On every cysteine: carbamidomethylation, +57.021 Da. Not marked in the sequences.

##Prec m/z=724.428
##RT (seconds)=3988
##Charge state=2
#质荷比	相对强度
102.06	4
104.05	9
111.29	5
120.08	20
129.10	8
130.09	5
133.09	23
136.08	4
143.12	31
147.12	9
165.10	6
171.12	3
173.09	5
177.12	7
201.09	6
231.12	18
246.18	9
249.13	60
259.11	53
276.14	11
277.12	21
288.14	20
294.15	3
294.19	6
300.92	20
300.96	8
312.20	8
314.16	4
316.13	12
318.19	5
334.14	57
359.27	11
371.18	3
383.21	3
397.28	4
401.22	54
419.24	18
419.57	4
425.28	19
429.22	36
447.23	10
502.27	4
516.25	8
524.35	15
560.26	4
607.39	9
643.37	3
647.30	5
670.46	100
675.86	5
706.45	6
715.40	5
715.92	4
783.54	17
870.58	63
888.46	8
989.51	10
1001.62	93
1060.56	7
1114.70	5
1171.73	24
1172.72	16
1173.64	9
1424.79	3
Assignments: {"147.12": "y(1) +K", "246.18": "y(2) +V", "359.27": "y(3) +L", "670.46": "y(6) +PTL", "783.54": "y(7) +I", "870.58": "y(8) +S", "1001.62": "y(9) +M", "1114.70": "y(10) +I", "1171.73": "y(11) +G", "277.12": "b(2) +EF", "334.14": "b(3) +G", "447.23": "b(4) +I", "129.10": "y(1)-H2O", "130.09": "y(1)-NH3", "259.11": "b(2)-H2O", "316.13": "b(3)-H2O", "429.22": "b(4)-H2O", "560.26": "b(5)-H2O", "647.30": "b(6)-H2O", "102.06": "a(1)", "249.13": "a(2)", "419.24": "a(4)", "715.92": "prec-NH3++", "143.12": "internal GI-CO", "171.12": "internal GI", "294.19": "internal IPT-H2O", "312.20": "internal IPT", "318.19": "internal FGI", "425.28": "internal IPTL", "524.35": "internal PTLLV", "104.05": "immonium M", "120.08": "immonium F"}
First choice: EFGIMSIPTLLVK, 0.99
PTMs: none
Chemical formula: C68H114N14O18S
Calculated mass: 1446.8156 Da
Share of listed intensity explained: 71%
Cleavages seen: 9 of 12
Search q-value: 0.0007
From protein: Thioredoxin (trxA, A0A1D2K295)
Position in protein: 67-79
Species: Brochothrix thermosphacta
Measured neutral mass: 1446.841 Da
Residues the ladder does not order: E1-F2, P8-L10

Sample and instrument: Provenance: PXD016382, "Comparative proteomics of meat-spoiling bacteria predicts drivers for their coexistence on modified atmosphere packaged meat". Conditions of this sample: material: bacterial cells; medium: meat simulation medium; time: exponential growth phase. The peptides come from proteins digested with trypsin. Recorded with HCD fragmentation (instrument: Q Exactive HF-X).